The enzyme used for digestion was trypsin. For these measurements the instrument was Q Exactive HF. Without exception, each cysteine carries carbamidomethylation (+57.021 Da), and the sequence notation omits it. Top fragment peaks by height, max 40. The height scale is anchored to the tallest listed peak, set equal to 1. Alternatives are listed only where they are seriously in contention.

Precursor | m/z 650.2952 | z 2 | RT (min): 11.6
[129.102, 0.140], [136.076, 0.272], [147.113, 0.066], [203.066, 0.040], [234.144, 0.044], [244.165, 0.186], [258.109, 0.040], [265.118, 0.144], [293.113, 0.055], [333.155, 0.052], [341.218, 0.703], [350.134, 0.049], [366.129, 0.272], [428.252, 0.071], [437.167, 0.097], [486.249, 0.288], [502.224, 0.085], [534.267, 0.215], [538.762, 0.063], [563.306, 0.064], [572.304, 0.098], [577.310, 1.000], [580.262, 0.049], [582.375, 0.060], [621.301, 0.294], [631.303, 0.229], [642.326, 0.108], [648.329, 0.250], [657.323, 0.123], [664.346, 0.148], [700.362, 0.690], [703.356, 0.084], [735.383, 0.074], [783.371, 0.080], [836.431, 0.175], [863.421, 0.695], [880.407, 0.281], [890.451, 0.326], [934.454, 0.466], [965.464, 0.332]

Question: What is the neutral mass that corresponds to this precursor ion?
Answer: Take the m/z, subtract 1.00728, multiply what remains by 2, and you get 1298.576 Da.

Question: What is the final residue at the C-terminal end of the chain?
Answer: Residue: lysine (K).

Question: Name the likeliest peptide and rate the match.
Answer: SDYAYGASGSPPK
Probability correct: 99%

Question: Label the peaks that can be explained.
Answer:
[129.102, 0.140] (y1-H2O), [136.076, 0.272] (Imm-Y), [147.113, 0.066] (y1), [203.066, 0.040] (b2), [234.144, 0.044] (unassigned), [244.165, 0.186] (y2), [258.109, 0.040] (unassigned), [265.118, 0.144] (unassigned), [293.113, 0.055] (unassigned), [333.155, 0.052] (unassigned), [341.218, 0.703] (y3), [350.134, 0.049] (internal DYA), [366.129, 0.272] (b3), [428.252, 0.071] (y4), [437.167, 0.097] (b4), [486.249, 0.288] (unassigned), [502.224, 0.085] (unassigned), [534.267, 0.215] (unassigned), [538.762, 0.063] (unassigned), [563.306, 0.064] (unassigned), [572.304, 0.098] (y6), [577.310, 1.000] (unassigned), [580.262, 0.049] (unassigned), [582.375, 0.060] (unassigned), [621.301, 0.294] (unassigned), [631.303, 0.229] (unassigned), [642.326, 0.108] (unassigned), [648.329, 0.250] (unassigned), [657.323, 0.123] (unassigned), [664.346, 0.148] (unassigned), [700.362, 0.690] (y8), [703.356, 0.084] (unassigned), [735.383, 0.074] (unassigned), [783.371, 0.080] (unassigned), [836.431, 0.175] (unassigned), [863.421, 0.695] (y9), [880.407, 0.281] (unassigned), [890.451, 0.326] (unassigned), [934.454, 0.466] (y10), [965.464, 0.332] (unassigned)